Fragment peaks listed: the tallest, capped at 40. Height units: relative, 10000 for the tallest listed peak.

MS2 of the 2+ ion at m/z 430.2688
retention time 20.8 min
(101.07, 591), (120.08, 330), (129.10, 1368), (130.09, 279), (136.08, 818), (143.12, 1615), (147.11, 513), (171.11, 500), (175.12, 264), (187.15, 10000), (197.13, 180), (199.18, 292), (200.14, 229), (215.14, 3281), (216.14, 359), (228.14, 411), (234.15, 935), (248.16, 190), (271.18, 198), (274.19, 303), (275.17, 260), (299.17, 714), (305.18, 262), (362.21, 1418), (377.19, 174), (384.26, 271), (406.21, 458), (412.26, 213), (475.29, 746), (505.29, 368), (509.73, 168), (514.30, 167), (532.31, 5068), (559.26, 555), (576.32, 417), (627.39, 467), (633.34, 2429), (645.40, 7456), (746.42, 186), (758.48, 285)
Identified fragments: 129.10 (y1-18); 130.09 (y1-17); 143.12 (internal IG-28); 147.11 (y1); 171.11 (internal IG); 187.15 (a2); 197.13 (b2-18); 215.14 (b2); 228.14 (internal GIG); 234.15 (y2); 299.17 (internal GIGA); 305.18 (y3); 362.21 (y4); 475.29 (y5); 514.30 (y6-18); 532.31 (y6); 627.39 (y7-18); 645.40 (y7); 758.48 (y8)
Best hit: TLIGIGASK
P(correct): 99%
PTMs: none | Formula: C38H70N10O12 | Mass error: +6.5 ppm | Intensity explained: 80% | Bonds covered: 8 of 8 | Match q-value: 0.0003 | Neutral mass: 858.523 Da | Stretches of unproven order: none

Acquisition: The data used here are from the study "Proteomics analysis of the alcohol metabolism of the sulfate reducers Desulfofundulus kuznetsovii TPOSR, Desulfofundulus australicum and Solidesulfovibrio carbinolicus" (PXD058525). Sample details: material: cells; genotype: wild type; treatment: electron donor: methanol; dose: 20 mM; medium: sulfate basal medium with cobalt and vitamin B12; time: mid-exponential phase. The proteins underwent trypsin digestion. The spectra come from Orbitrap Exploris 480, and fragmentation was by HCD.